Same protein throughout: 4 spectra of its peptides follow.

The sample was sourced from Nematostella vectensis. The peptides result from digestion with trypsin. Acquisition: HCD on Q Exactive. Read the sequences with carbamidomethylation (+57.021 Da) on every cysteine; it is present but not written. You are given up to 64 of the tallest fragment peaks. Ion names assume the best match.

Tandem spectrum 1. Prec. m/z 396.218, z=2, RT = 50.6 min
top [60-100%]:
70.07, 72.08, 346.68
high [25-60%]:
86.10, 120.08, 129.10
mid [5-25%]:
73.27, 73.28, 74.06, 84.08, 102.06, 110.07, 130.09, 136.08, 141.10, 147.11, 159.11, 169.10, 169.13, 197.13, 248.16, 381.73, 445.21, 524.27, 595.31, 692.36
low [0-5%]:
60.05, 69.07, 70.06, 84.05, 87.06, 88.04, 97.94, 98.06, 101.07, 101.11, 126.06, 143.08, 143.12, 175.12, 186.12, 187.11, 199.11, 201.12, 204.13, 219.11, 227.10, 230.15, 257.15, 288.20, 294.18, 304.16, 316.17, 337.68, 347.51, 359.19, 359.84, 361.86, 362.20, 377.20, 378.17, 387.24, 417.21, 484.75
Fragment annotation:
mz,ion
147.11,y1
248.16,y2
377.20,y3
524.27,y4
595.31,y5
692.36,y6
346.68,y6^2+
197.13,b2
129.10,y1-18
130.09,y1-17
230.15,y2-18
359.19,y3-18
337.68,y6-18^2+
169.13,a2
141.10,int(PA-28)
169.10,int(PA)
219.11,int(AF)
316.17,int(PAF)
378.17,int(FET)
445.21,int(PAFE)
70.07,imm P
72.08,imm V
74.06,imm T
84.05,imm E-18
84.08,imm K-17
101.11,imm K
102.06,imm E
120.08,imm F
Candidate sequences:
#1 VPAFETK [very strong, 99%]

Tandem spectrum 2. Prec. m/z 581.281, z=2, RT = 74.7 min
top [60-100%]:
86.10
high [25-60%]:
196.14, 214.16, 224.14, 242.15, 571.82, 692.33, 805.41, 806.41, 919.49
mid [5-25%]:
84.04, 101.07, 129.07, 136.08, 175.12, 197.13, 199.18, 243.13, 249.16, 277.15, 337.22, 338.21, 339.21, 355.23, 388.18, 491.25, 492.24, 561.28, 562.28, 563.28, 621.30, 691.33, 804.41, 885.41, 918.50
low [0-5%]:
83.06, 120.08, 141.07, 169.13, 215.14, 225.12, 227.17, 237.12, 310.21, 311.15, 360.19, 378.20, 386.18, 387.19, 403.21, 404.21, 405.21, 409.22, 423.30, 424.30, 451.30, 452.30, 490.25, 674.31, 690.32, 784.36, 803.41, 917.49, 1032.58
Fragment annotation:
mz,ion
175.12,y1
409.22,y3
621.30,y5
311.15,y5^2+
784.36,y6
885.41,y7
277.15,b2
378.20,b3
360.19,b3-18
249.16,a2
86.10,imm L/I
120.08,imm F
136.08,imm Y
Candidate sequences:
#1 LYTYPDSFR [very strong, 99%]

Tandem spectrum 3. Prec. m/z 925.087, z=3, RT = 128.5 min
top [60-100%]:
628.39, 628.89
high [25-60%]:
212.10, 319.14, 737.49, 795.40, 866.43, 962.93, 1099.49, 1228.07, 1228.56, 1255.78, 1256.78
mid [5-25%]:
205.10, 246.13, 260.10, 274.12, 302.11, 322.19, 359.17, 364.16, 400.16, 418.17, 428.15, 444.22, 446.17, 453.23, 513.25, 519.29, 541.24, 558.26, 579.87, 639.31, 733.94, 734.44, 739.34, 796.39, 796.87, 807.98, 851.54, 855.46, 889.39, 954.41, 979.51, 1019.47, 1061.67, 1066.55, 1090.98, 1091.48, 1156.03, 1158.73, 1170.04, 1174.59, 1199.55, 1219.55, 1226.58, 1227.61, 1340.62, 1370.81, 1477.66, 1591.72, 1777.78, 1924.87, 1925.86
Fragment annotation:
mz,ion
322.19,y2
453.23,y3
639.31,y4
795.40,y6
866.43,y7
1066.55,y9
1226.58,y10
1340.62,y11
739.34,y12^2+
1591.72,y13
1777.78,y15
889.39,y15^2+
1924.87,y16
962.93,y16^2+
1019.47,y17^2+
1099.49,y18^2+
1156.03,y19^2+
1199.55,y20^2+
1228.07,y21^2+
319.14,b3
954.41,b17^2+
1090.98,y18-17^2+
1219.55,y21-17^2+
302.11,b3-17
446.17,b5-17
558.26,b6-18
205.10,int(GF)
246.13,int(IC-28)
274.12,int(IC)
418.17,int(GSIC)
1091.48,y18-17^2+ isotope
1228.56,y21^2+ isotope
1925.86,y16 isotope
Candidate sequences:
#1 NGFGSICIFGENHNCSIAGVWMFR [very strong, 99%]

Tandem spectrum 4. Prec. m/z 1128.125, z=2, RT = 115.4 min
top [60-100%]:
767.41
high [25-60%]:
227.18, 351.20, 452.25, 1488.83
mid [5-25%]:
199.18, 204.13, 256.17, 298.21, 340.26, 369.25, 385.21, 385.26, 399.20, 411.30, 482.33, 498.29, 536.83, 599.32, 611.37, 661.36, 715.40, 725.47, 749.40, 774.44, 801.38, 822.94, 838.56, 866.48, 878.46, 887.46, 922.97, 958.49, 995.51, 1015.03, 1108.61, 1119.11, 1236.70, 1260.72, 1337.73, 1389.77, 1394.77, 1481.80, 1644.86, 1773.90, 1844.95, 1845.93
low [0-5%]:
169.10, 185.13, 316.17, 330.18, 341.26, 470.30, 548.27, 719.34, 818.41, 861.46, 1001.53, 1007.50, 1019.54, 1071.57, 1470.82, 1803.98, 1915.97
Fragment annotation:
mz,ion
204.13,y2
351.20,y3
452.25,y4
599.32,y5
767.41,y7
866.48,y8
995.51,y9
1108.61,y10
1236.70,y11
1337.73,y12
1394.77,y13
1481.80,y14
1644.86,y15
822.94,y15^2+
1773.90,y16
887.46,y16^2+
1844.95,y17
922.97,y17^2+
1915.97,y18
958.49,y18^2+
1015.03,y19^2+
1071.57,y20^2+
227.18,b2
340.26,b3
411.30,b4
482.33,b5
611.37,b6
774.44,b7
861.46,b8
1019.54,b10
1260.72,b12
1389.77,b13
1488.83,b14
1803.98,b17
749.40,y7-18
878.46,y16-18^2+
1001.53,b10-18
1470.82,b14-18
199.18,a2
1119.11,prec-18^2+
169.10,int(PA)
185.13,int(IA)
256.17,int(IAA)
298.21,int(LIA)
316.17,int(PAF)
369.25,int(LIAA)
385.21,int(IAAE)
470.30,int(KIEV)
Candidate sequences:
#1 ILIAAEYSGTKIEVPAFTFGK [very strong, 99%]

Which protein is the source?
Elongation factor 1-gamma (NEMVEDRAFT_v1g178546, A7RIW1).

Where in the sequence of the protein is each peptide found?
LYTYPDSFR (6-14), ILIAAEYSGTKIEVPAFTFGK (18-38), VPAFETK (54-60), NGFGSICIFGENHNCSIAGVWMFR (343-366).

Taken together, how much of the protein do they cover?
Of the 425 residues in the protein, the peptides cover 61, or 14%.